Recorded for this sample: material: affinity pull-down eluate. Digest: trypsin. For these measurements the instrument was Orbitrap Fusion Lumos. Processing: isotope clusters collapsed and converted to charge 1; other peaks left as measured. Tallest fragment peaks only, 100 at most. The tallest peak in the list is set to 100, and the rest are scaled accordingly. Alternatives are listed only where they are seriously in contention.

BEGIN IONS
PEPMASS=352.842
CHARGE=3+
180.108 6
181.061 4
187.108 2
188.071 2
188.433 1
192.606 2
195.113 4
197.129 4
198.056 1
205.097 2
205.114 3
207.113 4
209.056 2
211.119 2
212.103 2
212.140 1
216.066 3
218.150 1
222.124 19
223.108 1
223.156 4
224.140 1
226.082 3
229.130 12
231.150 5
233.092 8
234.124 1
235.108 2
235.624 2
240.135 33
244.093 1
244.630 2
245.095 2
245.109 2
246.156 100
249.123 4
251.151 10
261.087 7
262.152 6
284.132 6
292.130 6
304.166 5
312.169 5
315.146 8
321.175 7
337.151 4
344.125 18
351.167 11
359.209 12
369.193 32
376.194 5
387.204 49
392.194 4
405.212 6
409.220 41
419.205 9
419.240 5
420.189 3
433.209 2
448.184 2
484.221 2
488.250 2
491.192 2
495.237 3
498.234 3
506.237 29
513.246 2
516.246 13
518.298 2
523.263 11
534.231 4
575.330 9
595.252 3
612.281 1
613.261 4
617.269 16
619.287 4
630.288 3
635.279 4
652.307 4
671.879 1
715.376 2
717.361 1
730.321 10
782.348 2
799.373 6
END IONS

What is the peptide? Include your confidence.
  EKFENYAR (confidence 99%)

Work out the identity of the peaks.
205.114 is y3++, 207.113 is int(YA-CO), 226.082 is int(EN-H2O), 229.130 is y2-NH3, 235.108 is int(YA), 240.135 is b2-H2O, 244.093 is int(EN), 246.156 is y2, 387.204 is b3-H2O, 392.194 is y3-NH3, 405.212 is b3, 409.220 is y3, 506.237 is y4-NH3, 516.246 is b4-H2O, 523.263 is y4, 630.288 is b5-H2O, 635.279 is y5-NH3, 652.307 is y5, 782.348 is y6-NH3, 799.373 is y6